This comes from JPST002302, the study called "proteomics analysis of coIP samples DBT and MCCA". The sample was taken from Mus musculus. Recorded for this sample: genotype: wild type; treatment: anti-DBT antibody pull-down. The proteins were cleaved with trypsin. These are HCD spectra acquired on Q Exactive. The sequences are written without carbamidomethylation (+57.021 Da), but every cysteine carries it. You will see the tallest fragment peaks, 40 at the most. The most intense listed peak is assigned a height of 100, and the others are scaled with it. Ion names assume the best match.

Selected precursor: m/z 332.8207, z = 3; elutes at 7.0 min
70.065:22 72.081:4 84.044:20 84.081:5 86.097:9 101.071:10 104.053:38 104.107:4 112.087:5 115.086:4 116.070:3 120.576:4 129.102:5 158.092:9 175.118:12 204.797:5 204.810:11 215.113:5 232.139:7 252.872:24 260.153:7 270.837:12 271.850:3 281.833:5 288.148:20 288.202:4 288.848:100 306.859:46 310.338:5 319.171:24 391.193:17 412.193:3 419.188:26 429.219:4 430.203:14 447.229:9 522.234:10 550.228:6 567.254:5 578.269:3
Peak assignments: y1 +R at 175.118, y2 +G at 232.139, y3 +S at 319.171, y4 +Q at 447.229, y5 +M at 578.269, b2 +RM at 288.148, b3 +M at 419.188, b4 +M at 550.228, y1-NH3 at 158.092, y2-NH3 at 215.113, y4-H2O at 429.219, y4-NH3 at 430.203, a2 at 260.153, a3 at 391.193, a4 at 522.234, immonium Q-NH3 at 84.044, immonium Q at 101.071, immonium M at 104.053, immonium R-NH3 at 112.087
Call: RMMMQSGR
Assignment confidence: confident
Next best: nothing close
Modified residues: none
Elemental formula: C37H69N15O11S3
Calculated monoisotopic mass: 995.4463 Da
Intensity explained: 47%